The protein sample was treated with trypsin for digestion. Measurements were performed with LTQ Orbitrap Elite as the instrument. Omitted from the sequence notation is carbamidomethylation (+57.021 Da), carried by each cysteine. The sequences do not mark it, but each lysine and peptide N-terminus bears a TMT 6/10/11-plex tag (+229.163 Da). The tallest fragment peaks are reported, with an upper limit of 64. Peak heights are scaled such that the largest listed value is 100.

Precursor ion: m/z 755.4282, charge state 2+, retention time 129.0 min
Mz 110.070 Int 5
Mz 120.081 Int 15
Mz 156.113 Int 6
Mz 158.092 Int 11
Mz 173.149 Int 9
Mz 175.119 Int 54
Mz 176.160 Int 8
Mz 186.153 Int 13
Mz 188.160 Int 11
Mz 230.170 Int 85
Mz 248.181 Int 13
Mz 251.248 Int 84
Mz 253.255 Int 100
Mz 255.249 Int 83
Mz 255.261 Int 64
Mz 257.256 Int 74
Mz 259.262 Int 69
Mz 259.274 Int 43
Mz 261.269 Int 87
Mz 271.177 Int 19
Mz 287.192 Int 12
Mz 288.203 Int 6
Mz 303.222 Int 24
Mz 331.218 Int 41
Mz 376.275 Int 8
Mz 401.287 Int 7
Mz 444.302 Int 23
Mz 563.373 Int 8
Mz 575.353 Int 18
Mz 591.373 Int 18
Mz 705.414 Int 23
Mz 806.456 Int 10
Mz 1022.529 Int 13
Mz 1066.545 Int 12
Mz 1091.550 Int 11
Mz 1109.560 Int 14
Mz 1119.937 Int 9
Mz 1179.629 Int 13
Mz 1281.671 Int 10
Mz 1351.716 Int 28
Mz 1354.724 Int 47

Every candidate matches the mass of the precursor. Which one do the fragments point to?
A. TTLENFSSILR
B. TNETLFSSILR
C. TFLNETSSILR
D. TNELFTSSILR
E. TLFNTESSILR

Option E. The counts of b and y ions that match are 8 for A, 8 for B, 10 for C, 8 for D and 13 for E.

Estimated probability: 99%
Labelled peaks:
cleaved tag	230.170
y1	175.119
b1	331.218
a1	303.222
b2	444.302
b4	705.414
y2-NH3	271.177
b3	591.373
y5	575.353
imm F	120.081
b8	1109.560
b7	1022.529
y10	1179.629
y9	1066.545
b8-H2O	1091.550
y1-NH3	158.092
b5	806.456
a3	563.373
y3	401.287
y2	288.203